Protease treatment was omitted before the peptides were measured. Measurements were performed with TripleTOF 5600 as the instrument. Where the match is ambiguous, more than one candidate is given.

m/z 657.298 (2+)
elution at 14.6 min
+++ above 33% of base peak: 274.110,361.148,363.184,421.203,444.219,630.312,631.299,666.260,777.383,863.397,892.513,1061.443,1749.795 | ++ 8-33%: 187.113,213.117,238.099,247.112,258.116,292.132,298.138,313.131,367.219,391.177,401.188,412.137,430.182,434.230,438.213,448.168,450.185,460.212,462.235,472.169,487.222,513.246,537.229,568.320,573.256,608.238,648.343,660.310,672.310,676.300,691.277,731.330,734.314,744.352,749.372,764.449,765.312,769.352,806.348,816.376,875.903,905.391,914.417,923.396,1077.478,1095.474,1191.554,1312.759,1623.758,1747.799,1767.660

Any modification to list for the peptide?
None.

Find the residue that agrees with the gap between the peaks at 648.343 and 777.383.
The residue mass of glutamate (E) is 129.043, which matches the gap of 129.040.

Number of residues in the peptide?
Residue count: 14.

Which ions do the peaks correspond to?
450.185 = y5 | 666.260 = y7 +ES | 923.396 = y10 +ASV | 292.132 = b3 +FSG | 462.235 = b5 +VA | 648.343 = b7 +SV | 777.383 = b8 +E | 905.391 = y10-H2O | 444.219 = b5-H2O | 1077.478 = b12-H2O

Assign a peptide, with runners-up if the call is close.
FSGVASVESSSGEA, 99%